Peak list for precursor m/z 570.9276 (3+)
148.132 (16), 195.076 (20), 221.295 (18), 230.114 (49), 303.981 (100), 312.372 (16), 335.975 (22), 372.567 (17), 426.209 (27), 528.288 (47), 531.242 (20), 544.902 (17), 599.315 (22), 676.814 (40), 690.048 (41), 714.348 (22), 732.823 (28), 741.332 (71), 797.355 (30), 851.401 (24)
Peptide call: TQEGVESEHDAPQAGR
Confidence in the match: very likely
Next best: none
Modified residues: none | Monoisotopic mass: 1709.7605 Da | Precursor error: +0.3 ppm | Source protein: Presenilin-2 (psen2, Q90ZE4) | Taxon: Danio rerio | Order not shown by the fragments: T1-Q2, G4-E8, P12-R16
What each peak is: 230.114 b2; 426.209 y8++; 528.288 y5; 599.315 y6; 676.814 y13++; 714.348 y7; 732.823 y14-NH3++; 741.332 y14++; 851.401 y8

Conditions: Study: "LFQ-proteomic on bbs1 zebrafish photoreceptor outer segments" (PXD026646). Source species: Danio rerio. Study of the role of Bbs1/BBSome in zebrafish photoreceptor outer segment protein composition. Outer segments were mechanically isolated and sucrose-gradient enriched from adult (5 month) zygotic bbs1 mutants and wild-type sibling controls (4 pooled samples each) and analysed by label-free quantitative proteomics. Sample conditions: material: photoreceptor outer segments (retina); genotype: bbs1 knockout; time: adult, 5 months; extract: sucrose gradient enriched outer segments. Proteolysis was carried out with trypsin. Data were collected with HCD fragmentation on Q Exactive HF.